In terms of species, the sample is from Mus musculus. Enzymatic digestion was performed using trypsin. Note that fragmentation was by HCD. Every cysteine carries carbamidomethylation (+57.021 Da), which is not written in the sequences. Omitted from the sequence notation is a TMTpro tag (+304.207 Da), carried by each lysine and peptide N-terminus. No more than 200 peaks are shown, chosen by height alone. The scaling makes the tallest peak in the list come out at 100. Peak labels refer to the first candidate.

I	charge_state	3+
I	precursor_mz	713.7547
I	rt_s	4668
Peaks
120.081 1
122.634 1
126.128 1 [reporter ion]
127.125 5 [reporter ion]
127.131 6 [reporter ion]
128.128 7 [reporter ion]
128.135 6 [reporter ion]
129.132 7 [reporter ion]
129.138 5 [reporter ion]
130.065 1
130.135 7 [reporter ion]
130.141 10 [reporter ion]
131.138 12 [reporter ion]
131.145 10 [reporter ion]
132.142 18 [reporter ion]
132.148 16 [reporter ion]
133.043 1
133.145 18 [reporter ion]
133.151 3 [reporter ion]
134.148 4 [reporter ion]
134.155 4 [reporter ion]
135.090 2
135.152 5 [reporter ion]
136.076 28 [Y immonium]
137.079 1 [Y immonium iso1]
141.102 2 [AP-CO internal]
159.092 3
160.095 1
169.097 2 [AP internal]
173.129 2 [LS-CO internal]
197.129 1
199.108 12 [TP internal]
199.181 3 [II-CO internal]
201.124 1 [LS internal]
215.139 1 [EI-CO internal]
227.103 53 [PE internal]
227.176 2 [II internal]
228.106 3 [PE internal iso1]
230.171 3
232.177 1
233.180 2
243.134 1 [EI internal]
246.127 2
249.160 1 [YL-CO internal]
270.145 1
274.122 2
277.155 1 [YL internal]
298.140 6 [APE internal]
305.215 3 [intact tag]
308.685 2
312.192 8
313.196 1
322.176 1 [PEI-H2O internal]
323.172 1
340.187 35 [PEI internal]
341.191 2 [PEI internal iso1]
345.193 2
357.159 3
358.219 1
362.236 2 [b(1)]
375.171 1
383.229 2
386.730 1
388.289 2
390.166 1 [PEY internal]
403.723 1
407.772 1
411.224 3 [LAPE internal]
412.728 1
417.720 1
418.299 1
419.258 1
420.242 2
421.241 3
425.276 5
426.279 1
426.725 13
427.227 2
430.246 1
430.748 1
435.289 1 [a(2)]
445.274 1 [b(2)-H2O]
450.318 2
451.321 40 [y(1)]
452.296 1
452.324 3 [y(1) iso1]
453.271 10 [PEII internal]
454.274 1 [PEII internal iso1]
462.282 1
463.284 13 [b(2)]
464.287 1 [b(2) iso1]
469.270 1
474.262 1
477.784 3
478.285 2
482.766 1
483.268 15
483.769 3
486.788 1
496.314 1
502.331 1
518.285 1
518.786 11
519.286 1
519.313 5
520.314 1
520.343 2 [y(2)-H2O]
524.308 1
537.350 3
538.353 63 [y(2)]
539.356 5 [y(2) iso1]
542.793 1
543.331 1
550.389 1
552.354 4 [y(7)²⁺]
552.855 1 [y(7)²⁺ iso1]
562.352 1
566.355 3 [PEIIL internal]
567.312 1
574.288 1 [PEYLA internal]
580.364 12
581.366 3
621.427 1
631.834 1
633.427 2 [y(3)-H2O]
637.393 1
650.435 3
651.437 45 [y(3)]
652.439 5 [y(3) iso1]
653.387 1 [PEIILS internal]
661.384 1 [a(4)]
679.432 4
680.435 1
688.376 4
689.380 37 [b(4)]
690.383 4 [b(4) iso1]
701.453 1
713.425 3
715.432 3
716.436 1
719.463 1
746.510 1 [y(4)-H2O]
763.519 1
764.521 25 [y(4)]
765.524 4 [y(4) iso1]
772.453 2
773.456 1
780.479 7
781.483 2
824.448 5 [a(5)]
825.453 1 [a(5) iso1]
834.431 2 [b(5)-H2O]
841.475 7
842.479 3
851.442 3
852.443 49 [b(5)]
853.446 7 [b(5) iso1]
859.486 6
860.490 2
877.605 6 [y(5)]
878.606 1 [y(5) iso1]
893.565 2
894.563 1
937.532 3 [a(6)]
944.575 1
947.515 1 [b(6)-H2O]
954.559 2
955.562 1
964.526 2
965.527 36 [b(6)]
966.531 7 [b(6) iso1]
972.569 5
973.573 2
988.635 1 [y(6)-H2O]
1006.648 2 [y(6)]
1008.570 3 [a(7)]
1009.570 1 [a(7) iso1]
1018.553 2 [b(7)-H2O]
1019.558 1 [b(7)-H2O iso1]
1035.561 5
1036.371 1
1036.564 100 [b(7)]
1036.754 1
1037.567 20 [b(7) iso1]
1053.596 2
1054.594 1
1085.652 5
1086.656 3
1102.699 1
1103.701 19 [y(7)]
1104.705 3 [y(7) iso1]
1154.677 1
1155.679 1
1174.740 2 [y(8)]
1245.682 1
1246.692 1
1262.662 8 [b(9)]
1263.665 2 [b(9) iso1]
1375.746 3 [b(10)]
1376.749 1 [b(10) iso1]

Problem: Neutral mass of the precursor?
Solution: 2138.242 Da, the result of (m/z minus 1.00728) times 3.

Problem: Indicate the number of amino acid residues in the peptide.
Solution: Residue count: 14.

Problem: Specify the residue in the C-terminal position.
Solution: Lysine, i.e. K.

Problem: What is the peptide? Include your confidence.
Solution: GTPEYLAPEIILSK
Reliability: 0.99

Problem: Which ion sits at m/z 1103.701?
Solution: At m/z 1103.701 the ion is y(7), which denotes the last 7 residues (PEIILSK), charge 1+.

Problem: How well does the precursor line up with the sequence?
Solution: A theoretical m/z of 713.7567 puts the error at -2.9 ppm.

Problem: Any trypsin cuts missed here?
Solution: No.

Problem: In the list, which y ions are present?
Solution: y1, y2, y3, y4, y5, y6, y7 and y8.